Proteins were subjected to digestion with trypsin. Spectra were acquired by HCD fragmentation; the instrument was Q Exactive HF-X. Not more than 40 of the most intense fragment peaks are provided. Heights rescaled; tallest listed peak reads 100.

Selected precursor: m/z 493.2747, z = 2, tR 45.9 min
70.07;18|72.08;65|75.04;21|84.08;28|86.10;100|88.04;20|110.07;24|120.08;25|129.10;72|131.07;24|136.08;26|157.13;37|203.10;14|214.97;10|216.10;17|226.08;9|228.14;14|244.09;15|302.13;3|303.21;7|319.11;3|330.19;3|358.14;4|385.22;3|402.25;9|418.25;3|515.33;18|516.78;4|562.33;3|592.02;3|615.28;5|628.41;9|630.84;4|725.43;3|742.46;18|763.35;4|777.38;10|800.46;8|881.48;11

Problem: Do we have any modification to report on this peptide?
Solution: None.

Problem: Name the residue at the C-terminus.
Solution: It is arginine (R).

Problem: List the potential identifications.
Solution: NENILNIR (very high, 99%)

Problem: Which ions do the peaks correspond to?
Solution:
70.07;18 ?|72.08;65 ?|75.04;21 ?|84.08;28 ?|86.10;100 L/I immonium|88.04;20 ?|110.07;24 ?|120.08;25 ?|129.10;72 ?|131.07;24 ?|136.08;26 ?|157.13;37 ?|203.10;14 ?|214.97;10 ?|216.10;17 a(2)|226.08;9 b(2)-H2O|228.14;14 ?|244.09;15 b(2)|302.13;3 ?|303.21;7 ?|319.11;3 ?|330.19;3 ?|358.14;4 b(3)|385.22;3 y(3)-NH3|402.25;9 y(3)|418.25;3 ?|515.33;18 y(4)|516.78;4 ?|562.33;3 ?|592.02;3 ?|615.28;5 ?|628.41;9 y(5)|630.84;4 ?|725.43;3 y(6)-NH3|742.46;18 y(6)|763.35;4 ?|777.38;10 ?|800.46;8 ?|881.48;11 ?

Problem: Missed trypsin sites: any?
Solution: Missed cleavages: none.

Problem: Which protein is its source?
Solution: Glutaminyl-peptide cyclotransferase, putative (PF3D7_1446900, A0A144A3U7), residues 92 to 99.